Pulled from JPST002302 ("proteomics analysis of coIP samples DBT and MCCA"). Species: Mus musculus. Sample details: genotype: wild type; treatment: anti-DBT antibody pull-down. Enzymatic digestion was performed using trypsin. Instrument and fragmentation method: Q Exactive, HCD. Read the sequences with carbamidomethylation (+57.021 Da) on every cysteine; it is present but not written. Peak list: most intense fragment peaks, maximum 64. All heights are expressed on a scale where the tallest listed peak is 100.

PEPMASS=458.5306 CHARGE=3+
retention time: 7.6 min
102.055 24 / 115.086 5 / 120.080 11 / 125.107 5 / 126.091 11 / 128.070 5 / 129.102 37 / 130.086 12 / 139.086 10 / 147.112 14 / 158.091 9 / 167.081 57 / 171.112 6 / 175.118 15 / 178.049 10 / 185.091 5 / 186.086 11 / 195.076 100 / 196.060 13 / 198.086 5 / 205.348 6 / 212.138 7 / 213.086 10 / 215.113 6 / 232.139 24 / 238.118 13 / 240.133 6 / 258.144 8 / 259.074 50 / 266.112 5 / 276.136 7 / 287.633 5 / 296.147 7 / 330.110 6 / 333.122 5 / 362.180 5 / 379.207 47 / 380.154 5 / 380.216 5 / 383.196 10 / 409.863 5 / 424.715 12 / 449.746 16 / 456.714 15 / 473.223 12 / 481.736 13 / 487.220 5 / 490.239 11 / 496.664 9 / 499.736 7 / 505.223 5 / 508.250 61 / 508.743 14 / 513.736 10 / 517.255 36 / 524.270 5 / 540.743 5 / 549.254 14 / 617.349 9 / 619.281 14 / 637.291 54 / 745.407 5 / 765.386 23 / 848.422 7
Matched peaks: 102.055 -> a1, 120.080 -> immonium F, 158.091 -> y1-NH3, 175.118 -> y1, 186.086 -> int AN, 213.086 -> b2-CH4SO, 215.113 -> y2-NH3, 232.139 -> y2, 240.133 -> int KE-H2O, 258.144 -> int KE, 259.074 -> b2-H2O, 276.136 -> int M[+15.9949]K, 330.110 -> b3-H2O, 333.122 -> int M[+15.9949]AN, 362.180 -> y3-NH3, 379.207 -> y3, 383.196 -> y6++, 424.715 -> y7-CH4SO++, 456.714 -> y7++, 481.736 -> y8-CH4SO++, 490.239 -> y4-H2O, 505.223 -> y8-NH3++, 508.250 -> y4, 513.736 -> y8++, 517.255 -> y9-CH4SO++, 540.743 -> y9-NH3++, 549.254 -> y9++, 619.281 -> y5-H2O, 637.291 -> y5, 765.386 -> y6, 848.422 -> y7-CH4SO
Best match: EM[+15.9949]ANM[+15.9949]KEEFGR (99%)
Modified residues: oxidation on M2 and oxidation on M5
Chemical formula: C55H88N16O21S2
Precursor error: -3.8 ppm
Protein: Myosin-6 (Myh6, Q02566)
Observed mass: 1372.570 Da